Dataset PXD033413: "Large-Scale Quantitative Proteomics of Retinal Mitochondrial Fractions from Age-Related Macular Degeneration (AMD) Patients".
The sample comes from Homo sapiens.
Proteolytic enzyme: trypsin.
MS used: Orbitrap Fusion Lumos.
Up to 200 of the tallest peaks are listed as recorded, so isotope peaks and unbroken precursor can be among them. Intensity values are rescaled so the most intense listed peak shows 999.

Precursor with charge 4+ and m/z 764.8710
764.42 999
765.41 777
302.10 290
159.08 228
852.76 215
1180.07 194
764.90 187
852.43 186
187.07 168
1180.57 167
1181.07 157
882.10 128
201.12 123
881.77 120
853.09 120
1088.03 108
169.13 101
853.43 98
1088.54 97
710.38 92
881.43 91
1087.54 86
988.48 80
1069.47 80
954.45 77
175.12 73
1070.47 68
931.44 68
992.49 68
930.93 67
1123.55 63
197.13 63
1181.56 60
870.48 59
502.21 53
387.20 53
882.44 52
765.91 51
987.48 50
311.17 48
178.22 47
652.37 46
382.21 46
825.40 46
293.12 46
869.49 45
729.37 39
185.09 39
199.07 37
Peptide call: DADLSPVNASIIKENYEKDEDFLSSTR
Est. probability: 99%
Elemental formula: C131H206N34O50 | Theoretical neutral mass: 3055.4622 Da | Precursor mass error: -2.4 ppm | Protein's organism: Homo sapiens | Residues the ladder does not order: D1-A2, P6-V7, N8-A9, S10-I11, K13-K18, F22-T26
Matched peaks: y1 175.12 | y6 710.38 | y7 825.40 | y8 954.45 | y9 1069.47 | y15++ 930.93 | y16++ 987.48 | y18++ 1087.54 | y20++ 1180.07 | y22+++ 852.43 | y23+++ 881.43 | b2 187.07 | b3 302.10 | b5 502.21 | a2 159.08 | internal-PV-CO 169.13 | internal-SP 185.09 | internal-PV 197.13 | internal-LS 201.12 | internal-PVN 311.17 | internal-PVNA 382.21 | y22+++ isotope 852.76 | y22+++ 2nd isotope 853.09 | y22+++ 3rd isotope 853.43 | y23+++ isotope 881.77 | y23+++ 2nd isotope 882.10 | y15++ isotope 931.44 | y9 isotope 1070.47 | y18++ isotope 1088.03 | y18++ 2nd isotope 1088.54 | y20++ isotope 1180.57 | y20++ 2nd isotope 1181.07